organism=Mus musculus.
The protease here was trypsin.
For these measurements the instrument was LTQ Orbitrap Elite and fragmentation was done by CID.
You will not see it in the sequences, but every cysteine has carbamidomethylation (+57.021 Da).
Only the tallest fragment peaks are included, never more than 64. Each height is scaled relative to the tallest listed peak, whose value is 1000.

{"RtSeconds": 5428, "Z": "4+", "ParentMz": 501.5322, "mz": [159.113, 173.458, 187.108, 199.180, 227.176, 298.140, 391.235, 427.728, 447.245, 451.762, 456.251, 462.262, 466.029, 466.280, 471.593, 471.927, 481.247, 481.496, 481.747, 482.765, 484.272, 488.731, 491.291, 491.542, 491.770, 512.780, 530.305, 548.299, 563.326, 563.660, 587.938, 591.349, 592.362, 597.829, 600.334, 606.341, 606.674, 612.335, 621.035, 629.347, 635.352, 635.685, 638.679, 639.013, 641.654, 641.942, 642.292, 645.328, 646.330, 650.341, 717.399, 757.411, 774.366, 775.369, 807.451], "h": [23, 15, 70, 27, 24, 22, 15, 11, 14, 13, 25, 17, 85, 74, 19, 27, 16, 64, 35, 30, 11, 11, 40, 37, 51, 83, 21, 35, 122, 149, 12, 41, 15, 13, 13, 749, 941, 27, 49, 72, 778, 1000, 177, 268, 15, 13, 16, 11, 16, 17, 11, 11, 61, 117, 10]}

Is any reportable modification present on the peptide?
None to report.

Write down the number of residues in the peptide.
The peptide is 17 residues long.

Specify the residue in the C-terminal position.
Lysine [K].

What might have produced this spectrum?
VSEVRPPYRNTITVPFK
Confidence: 99%

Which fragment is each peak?
y3: 391.235
y5: 591.349
y13³⁺: 530.305
y14³⁺: 563.326
y15³⁺: 606.341
y16³⁺: 635.352
b2: 187.108
b11²⁺: 650.341
b12³⁺: 471.593
b13²⁺: 757.411
b3-H2O: 298.140
a2: 159.113
b12³⁺+i: 471.927
y14³⁺+i: 563.660
y15³⁺+i: 606.674
y16³⁺+i: 635.685

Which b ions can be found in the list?
b2, b11, b12 and b13.